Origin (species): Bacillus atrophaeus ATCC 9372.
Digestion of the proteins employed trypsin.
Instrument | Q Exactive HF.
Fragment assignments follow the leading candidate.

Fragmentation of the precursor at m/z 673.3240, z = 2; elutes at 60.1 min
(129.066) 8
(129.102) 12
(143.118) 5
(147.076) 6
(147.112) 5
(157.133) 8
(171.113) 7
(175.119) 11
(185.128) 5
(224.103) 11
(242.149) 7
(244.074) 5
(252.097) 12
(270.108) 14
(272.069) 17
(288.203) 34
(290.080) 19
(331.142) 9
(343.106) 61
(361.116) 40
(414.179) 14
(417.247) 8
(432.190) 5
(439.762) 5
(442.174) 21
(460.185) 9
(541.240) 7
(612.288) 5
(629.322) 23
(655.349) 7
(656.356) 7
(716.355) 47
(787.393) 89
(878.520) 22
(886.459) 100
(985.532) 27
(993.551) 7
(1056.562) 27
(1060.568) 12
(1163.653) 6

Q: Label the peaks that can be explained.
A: [(175.119, "y1 +R"), (288.203, "y2 +I"), (417.247, "y3 +E"), (629.322, "y5 +PD"), (716.355, "y6 +S"), (787.393, "y7 +A"), (886.459, "y8 +V"), (985.532, "y9 +V"), (1056.562, "y10 +A"), (290.080, "b2 +EC[Carbamidomethyl]"), (361.116, "b3 +A"), (460.185, "b4 +V"), (272.069, "b2-H2O"), (343.106, "b3-H2O"), (442.174, "b4-H2O"), (541.240, "b5-H2O"), (612.288, "b6-H2O"), (432.190, "a4"), (143.118, "internal AV-CO"), (171.113, "internal AV"), (331.142, "internal C[Carbamidomethyl]AV")]

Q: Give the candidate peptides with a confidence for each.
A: EC[Carbamidomethyl]AVVASPDEIR (99%)

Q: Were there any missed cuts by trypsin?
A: None.